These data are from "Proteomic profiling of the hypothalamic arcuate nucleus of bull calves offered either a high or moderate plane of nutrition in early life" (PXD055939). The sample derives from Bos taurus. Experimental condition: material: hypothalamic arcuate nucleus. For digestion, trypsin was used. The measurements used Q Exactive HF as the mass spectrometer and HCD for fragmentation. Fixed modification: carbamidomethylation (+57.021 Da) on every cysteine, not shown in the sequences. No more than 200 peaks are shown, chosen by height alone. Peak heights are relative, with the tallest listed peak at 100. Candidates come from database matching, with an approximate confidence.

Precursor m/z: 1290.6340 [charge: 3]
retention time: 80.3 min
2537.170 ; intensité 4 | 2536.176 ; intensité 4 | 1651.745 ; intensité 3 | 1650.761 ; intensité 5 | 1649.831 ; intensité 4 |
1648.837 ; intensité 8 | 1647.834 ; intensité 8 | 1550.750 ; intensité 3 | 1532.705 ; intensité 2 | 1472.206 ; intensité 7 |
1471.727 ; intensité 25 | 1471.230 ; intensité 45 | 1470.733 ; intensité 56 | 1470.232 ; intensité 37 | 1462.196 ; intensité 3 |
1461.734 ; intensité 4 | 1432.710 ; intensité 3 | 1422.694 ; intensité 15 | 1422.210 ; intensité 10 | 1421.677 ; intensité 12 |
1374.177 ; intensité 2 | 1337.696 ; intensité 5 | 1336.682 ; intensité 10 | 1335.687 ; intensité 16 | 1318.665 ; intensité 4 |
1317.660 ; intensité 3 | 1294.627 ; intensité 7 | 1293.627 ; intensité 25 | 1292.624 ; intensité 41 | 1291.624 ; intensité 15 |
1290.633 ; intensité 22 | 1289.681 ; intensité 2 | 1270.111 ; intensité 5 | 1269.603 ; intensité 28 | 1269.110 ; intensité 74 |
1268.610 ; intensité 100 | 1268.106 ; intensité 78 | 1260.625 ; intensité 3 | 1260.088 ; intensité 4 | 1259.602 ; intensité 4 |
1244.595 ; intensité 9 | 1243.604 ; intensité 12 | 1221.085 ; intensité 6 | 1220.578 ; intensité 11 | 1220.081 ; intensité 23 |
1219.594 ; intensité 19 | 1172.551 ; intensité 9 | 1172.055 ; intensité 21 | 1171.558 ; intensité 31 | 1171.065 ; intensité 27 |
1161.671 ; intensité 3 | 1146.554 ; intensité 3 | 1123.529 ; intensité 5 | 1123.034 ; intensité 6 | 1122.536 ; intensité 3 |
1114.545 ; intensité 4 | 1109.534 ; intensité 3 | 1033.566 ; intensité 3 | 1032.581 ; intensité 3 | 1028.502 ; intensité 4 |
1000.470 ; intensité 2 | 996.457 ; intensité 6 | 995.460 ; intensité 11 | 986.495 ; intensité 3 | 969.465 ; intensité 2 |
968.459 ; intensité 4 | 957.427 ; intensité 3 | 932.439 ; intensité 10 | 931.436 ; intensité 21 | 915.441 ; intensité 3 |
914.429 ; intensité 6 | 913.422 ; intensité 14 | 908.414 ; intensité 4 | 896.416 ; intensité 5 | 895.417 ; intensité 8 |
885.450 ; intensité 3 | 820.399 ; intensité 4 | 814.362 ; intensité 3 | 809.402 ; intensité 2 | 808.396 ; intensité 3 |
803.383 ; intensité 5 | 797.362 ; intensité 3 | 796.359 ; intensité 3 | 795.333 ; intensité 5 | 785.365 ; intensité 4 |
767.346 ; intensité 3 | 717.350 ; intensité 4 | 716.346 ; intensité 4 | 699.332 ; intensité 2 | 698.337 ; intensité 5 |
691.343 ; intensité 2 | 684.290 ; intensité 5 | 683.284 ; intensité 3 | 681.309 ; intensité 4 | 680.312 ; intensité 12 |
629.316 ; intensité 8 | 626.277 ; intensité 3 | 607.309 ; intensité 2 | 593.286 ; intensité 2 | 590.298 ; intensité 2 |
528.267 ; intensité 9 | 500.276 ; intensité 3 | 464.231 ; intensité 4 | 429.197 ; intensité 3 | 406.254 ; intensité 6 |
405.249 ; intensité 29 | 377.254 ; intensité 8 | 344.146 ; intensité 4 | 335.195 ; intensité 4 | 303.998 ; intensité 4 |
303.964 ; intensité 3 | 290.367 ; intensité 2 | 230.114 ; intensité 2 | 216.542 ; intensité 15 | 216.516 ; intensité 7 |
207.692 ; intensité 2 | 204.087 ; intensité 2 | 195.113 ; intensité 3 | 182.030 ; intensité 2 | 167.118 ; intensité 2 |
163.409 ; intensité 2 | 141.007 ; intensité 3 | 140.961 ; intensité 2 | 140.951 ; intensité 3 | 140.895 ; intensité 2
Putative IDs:
1. ALDEVTSSQPPPLPPPPPAAQETQEPSLSLDSEETSK: very strong
Formula: C167H265N41O64
Monoisotopic mass: 3868.8742 Da
Precursor error: +1.5 ppm
Intensity explained: 75%
Bond coverage: 21 of 36
Protein match: Drebrin (DBN1, A0A3S5ZP47)
Position in protein: 401-437
Organism: Bos taurus
Peaks accounted for:
167.12 → b2-H2O
195.11 → int PP
230.11 → int TQ
335.20 → y3
344.15 → int DEV
405.25 → int PPPL
406.25 → int PPPL M+1
429.20 → b4
464.23 → y4
500.28 → a5
528.27 → b5
593.29 → y5
629.32 → b6
680.31 → y6
698.34 → b7-H2O
716.35 → b7
717.35 → b7 M+1
785.37 → b8-H2O
795.33 → y7
803.38 → b8
908.41 → y8
913.42 → b9-H2O
914.43 → b9-H2O M+1
931.44 → b9
932.44 → b9 M+1
995.46 → y9
996.46 → y9 M+1
1028.50 → b10
1122.54 → y21++
1123.03 → y21++ M+1
1123.53 → y21++ M+2
1171.07 → y22++
1171.56 → y22++ M+1
1172.06 → y22++ M+2
1172.55 → y22++ M+3
1219.59 → y23++
1259.60 → y24-NH3++
1268.11 → y24++
1268.61 → y24++ M+1
1269.11 → y24++ M+2
1269.60 → y24++ M+3
1290.63 → parent+++
1292.62 → y12
1293.63 → y12 M+1
1294.63 → y12 M+2
1317.66 → b13-H2O
1318.67 → b13-NH3
1335.69 → b13
1336.68 → b13 M+1
1337.70 → b13 M+2
1421.68 → y13
1432.71 → b14
1461.73 → y28-NH3++
1470.23 → y28++
1470.73 → y28++ M+1
1471.23 → y28++ M+2
1471.73 → y28++ M+3
1532.71 → y14-NH3
1650.76 → y15